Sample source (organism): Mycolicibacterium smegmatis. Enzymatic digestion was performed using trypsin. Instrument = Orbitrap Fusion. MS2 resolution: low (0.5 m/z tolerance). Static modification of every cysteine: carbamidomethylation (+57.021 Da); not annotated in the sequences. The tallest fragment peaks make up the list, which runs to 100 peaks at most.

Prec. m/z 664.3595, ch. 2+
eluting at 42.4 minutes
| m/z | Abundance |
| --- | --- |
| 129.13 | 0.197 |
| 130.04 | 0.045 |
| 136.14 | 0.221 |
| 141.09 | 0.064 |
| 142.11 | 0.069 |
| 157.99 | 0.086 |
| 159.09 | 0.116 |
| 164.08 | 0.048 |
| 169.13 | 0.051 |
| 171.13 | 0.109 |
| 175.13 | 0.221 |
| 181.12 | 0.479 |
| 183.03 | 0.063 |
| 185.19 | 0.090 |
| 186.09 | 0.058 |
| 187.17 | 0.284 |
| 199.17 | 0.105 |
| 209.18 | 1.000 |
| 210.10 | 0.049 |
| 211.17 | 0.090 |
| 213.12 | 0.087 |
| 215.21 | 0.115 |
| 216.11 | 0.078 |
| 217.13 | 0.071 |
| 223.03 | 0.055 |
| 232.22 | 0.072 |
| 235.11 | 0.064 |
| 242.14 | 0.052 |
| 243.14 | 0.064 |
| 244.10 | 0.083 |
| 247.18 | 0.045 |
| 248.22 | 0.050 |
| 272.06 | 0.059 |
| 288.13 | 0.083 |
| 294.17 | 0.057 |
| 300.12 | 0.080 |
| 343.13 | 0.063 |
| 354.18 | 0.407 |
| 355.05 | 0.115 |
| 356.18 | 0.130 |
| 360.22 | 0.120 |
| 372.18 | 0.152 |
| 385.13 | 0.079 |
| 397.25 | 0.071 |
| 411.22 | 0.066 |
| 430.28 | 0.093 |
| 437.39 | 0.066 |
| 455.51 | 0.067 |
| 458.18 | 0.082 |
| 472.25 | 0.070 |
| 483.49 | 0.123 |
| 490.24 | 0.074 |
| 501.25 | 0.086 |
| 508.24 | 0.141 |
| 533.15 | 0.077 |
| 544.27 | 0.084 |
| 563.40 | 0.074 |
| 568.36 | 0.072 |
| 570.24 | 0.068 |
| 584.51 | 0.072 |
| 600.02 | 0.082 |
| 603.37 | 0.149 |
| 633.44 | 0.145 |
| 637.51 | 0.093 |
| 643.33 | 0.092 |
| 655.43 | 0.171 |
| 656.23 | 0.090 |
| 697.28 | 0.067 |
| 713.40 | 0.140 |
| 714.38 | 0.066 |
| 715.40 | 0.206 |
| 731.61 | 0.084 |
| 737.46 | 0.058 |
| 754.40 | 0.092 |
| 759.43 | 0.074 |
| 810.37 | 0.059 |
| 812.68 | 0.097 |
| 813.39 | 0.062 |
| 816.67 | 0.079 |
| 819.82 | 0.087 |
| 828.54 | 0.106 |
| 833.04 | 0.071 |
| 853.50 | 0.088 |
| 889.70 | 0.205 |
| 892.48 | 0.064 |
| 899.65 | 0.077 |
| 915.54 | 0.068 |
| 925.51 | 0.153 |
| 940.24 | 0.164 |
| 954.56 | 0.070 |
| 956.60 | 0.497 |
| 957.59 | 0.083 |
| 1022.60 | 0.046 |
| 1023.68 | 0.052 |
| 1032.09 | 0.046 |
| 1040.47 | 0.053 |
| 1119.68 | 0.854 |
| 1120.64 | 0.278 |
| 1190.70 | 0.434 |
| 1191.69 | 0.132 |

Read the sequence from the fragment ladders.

The precursor appears at m/z 664.3595 with charge 2+; its neutral mass is 1326.704 Da.

Here is the y series, read from the C-terminus and starting from water plus a proton (19.018):
y1 175.13: +156.11 = R
y2 232.22: +57.09 = G
y3 360.22: +128.00 = K/Q
y? 715.40: +355.18 = an unresolved gap
y? 828.54: +113.14 = L/I
y? 899.65: +71.11 = A
y? 956.60: +56.95 = G
y? 1119.68: +163.08 = Y
y? 1190.70: +71.02 = A
Final y -> MH+: 137.01 = H

b series, N-terminal residue first, counted from a proton (1.007):
b2 209.18: +208.17 = possibly A + H (order not shown)
b3 372.18: +163.00 = Y

What the steps support is HAYGAL<gap 355.18>(K/Q)GR; they leave the rest open. Read L as L or I.

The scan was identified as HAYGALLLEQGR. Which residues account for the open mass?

355.18: LLE, 355.211 by calculation
Total: 1326.704 Da calculated, 1326.704 Da from the precursor.

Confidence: firm, 99%
Fragment ions: 136.14 [imm. Y] | 175.13 [y1] | 181.12 [a2] | 209.18 [b2] | 232.22 [y2] | 343.13 [y3-NH3] | 354.18 [b3-H2O] | 355.05 [b3-H2O 13C] | 360.22 [y3] | 372.18 [b3] | 411.22 [b4-H2O] | 655.43 [precursor-H2O^2+] | 715.40 [y6] | 828.54 [y7] | 899.65 [y8] | 956.60 [y9] | 957.59 [y9 13C] | 1119.68 [y10] | 1120.64 [y10 13C] | 1190.70 [y11] | 1191.69 [y11 13C]